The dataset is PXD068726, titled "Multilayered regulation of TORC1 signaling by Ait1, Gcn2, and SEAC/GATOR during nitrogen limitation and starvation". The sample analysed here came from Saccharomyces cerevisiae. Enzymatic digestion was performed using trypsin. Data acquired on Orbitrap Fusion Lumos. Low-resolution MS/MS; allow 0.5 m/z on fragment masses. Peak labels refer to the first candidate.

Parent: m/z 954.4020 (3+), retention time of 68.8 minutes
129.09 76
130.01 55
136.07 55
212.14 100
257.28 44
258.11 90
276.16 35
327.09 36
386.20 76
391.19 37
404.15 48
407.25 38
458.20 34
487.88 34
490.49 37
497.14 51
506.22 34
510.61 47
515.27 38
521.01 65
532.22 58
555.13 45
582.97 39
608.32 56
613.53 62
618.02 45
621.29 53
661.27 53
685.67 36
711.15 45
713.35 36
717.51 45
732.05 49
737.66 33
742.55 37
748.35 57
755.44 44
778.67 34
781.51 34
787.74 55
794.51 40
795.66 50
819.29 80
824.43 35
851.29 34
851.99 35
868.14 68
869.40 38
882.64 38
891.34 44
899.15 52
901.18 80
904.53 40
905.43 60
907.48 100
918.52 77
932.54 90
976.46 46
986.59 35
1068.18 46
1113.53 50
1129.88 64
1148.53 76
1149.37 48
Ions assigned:
404.15: y3
532.22: y4
661.27: y5
918.52: y7
1148.53: y9
276.16: b2
391.19: b3
506.22: b4
748.35: b6
819.29: b7
932.54: b8
1149.37: y9 isotope
Ranking:
* M[Oxidation]KDDLEAIQS[Phospho]NNEEDDEKEQEQK | 99%
Modifications: oxidation on M1 and phosphorylation on S10 | Elemental formula: C110H178N31O54PS | Calculated mass: 2860.1594 Da | Mass error: +8.7 ppm | Bonds covered: 11 of 22 | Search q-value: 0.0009 | From protein: Ubiquitin carboxyl-terminal hydrolase 1 (UBP1, P25037) | Protein's organism: Saccharomyces cerevisiae | Neutral mass: 2860.184 Da